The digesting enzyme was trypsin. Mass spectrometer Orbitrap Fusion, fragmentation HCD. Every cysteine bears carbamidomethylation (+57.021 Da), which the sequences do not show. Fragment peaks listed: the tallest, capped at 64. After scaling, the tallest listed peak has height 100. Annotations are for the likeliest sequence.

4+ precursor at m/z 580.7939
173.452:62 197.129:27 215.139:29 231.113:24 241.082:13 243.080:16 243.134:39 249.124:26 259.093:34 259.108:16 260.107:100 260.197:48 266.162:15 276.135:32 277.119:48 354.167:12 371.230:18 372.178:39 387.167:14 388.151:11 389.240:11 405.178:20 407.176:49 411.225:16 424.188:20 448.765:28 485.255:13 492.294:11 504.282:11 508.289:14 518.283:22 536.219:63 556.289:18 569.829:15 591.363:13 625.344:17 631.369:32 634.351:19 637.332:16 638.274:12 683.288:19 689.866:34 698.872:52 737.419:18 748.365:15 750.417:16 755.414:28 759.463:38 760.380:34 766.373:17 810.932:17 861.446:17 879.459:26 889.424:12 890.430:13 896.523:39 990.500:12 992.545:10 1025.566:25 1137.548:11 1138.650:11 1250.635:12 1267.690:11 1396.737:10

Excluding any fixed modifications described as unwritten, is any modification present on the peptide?
No reportable modification.

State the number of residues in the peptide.
Its length is 18 residues.

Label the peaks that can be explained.
y2 (260.20), y3 (389.24), y4 (518.28), y5 (631.37), y6 (759.46), y7 (896.52), y7 2+ (448.77), y8 (1025.57), y9 (1138.65), y9 2+ (569.83), y10 (1267.69), y10 2+ (634.35), y11 (1396.74), y11 2+ (698.87), y12 2+ (755.41), b2 (260.11), b3 (407.18), b4 (536.22), b5 (683.29), y3-H2O (371.23), y8-H2O 2+ (504.28), y10-H2O 2+ (625.34), y11-H2O 2+ (689.87), y13-NH3 2+ (810.93), b2-NH3 (243.08), int. IE-CO (215.14), int. EE-H2O (241.08), int. IE (243.13), int. FE-CO (249.12), int. EE (259.09), int. FE-H2O (259.11), int. HK (266.16), int. QF (276.14), int. FE (277.12), int. IEE-H2O (354.17), int. IEE (372.18), int. QFE-H2O (387.17), int. QFE (405.18), int. FEF (424.19), int. LEHK (508.29)

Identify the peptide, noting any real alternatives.
MQFEFQIEELEHKIEELK
Confidence: 0.99
Competing matches: none